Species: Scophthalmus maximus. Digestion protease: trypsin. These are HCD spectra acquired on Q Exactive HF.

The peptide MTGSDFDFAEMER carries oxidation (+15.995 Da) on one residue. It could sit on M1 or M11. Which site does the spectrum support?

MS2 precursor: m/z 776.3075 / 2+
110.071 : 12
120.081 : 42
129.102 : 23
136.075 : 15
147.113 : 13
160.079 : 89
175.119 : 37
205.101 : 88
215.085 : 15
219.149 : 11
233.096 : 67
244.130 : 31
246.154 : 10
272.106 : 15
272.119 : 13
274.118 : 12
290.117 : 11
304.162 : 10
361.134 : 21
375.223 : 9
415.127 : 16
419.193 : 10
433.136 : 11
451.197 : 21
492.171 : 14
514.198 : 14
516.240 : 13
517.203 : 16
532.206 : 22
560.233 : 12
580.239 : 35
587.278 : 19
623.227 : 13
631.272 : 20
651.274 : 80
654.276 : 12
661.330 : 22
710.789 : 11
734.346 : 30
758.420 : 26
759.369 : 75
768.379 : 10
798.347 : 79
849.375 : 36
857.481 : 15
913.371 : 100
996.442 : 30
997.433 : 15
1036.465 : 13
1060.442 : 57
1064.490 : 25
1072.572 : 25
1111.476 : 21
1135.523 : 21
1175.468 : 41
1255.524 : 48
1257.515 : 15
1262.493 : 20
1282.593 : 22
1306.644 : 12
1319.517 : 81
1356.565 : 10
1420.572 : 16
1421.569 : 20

The modification is located at M11, i.e. MTGSDFDFAEM[Oxidation]ER. Localization to M11 is in line with y5 at 651.274, y7 at 913.371 and y11 at 1319.517; localization to M1 is not.

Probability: 0.99
Peak annotations: y1 175.12; y2 304.16; y3 451.20; y4 580.24; y5 651.27; y6 798.35; y7 913.37; y8 1060.44; y9 1175.47; y10 1262.49; y11 1319.52; y12 1420.57; y12²⁺ 710.79; b2 233.10; b3 290.12; b5 492.17; y4-CH4SO 516.24; y5-CH4SO 587.28; y6-CH4SO 734.35; y7-CH4SO 849.38; y8-CH4SO 996.44; y9-CH4SO 1111.48; y11-CH4SO 1255.52; y12-CH4SO 1356.57; b2-H2O 215.09; b3-H2O 272.11; a2 205.10; int(TGSD) 361.13; immonium F 120.08; y12+i 1421.57
Probable second peptide in the scan: VFSM[Oxidation]SQVDQLGVAR, charge 2, m/z 776.90; its peaks: y2 246.15; y7 758.42; y8 857.48; y10 1072.57; y12 1306.64